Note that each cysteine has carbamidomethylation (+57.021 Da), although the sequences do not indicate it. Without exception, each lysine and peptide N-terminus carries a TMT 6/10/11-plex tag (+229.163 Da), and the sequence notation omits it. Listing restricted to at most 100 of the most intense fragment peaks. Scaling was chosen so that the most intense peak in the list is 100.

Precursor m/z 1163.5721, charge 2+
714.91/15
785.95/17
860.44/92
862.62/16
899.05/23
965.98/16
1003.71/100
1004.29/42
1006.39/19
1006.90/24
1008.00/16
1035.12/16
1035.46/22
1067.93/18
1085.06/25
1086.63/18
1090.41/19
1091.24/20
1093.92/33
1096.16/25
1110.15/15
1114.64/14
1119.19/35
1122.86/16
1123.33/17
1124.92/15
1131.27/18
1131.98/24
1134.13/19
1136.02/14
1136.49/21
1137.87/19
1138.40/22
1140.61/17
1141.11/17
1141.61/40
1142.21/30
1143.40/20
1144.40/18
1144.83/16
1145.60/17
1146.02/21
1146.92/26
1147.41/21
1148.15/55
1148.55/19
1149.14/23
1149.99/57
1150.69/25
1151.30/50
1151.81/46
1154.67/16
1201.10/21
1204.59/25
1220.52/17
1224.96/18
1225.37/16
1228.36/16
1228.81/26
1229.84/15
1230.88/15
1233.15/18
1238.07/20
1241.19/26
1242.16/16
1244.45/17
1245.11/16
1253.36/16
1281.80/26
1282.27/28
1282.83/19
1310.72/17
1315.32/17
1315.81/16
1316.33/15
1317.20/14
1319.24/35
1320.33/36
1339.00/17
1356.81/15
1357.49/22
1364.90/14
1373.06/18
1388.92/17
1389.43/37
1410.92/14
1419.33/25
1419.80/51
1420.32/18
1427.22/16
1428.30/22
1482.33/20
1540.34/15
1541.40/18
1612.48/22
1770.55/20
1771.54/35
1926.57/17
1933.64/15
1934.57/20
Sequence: no reliable match

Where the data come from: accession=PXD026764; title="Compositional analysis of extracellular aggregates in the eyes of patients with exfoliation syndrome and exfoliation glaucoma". Species of origin: Homo sapiens. Experimental condition: material: lens capsule; fraction: 35% acetonitrile elution step. Protease used: trypsin. Spectra from Orbitrap Fusion, fragmentation method CID. Fragments were measured at unit resolution, so match them within 0.5 m/z.